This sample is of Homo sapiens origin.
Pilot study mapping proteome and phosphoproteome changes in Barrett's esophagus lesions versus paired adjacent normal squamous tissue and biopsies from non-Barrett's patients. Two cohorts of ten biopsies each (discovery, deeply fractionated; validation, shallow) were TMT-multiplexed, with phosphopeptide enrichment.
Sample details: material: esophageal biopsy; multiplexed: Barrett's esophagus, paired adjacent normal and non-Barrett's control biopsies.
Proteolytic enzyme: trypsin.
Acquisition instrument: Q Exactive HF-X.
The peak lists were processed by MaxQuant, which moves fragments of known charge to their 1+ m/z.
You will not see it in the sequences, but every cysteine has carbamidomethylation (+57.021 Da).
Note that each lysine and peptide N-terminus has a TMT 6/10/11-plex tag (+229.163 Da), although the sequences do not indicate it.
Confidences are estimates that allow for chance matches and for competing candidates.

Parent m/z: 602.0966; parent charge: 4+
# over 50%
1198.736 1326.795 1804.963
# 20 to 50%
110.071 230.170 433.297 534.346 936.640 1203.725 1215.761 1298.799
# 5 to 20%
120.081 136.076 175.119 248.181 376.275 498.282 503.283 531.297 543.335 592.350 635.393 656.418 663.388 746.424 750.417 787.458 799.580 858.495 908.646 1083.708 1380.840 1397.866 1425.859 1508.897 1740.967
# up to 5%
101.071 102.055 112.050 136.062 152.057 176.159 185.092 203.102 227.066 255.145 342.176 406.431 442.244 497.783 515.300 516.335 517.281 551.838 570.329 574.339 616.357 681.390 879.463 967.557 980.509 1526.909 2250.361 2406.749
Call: KVLHFDQVTEN(deam)TTGK
Conf.: 0.99
Precursor mass error: +0.1 ppm
Matched intensity: 60%
Backbone bonds with an ion: 12 of 14
Protein's organism: Homo sapiens
Order taken from the database: K1-L3
Annotated peaks:
m/z 101.07: imm. Q
m/z 102.06: imm. E
m/z 110.07: imm. H
m/z 120.08: imm. F
m/z 185.09: internal TT-H2O
m/z 203.10: internal TT
m/z 230.17: intact tag
m/z 376.28: y1
m/z 433.30: y2
m/z 516.34: y3-H2O
m/z 534.35: y3
m/z 635.39: y4
m/z 750.42: y5
m/z 799.58: b3
m/z 879.46: y6
m/z 908.65: a4
m/z 936.64: b4
m/z 980.51: y7
m/z 1083.71: b5
m/z 1198.74: b6
m/z 1298.80: a7
m/z 1326.80: b7
m/z 1397.87: a8
m/z 1425.86: b8
m/z 1508.90: b9-H2O
m/z 1526.91: b9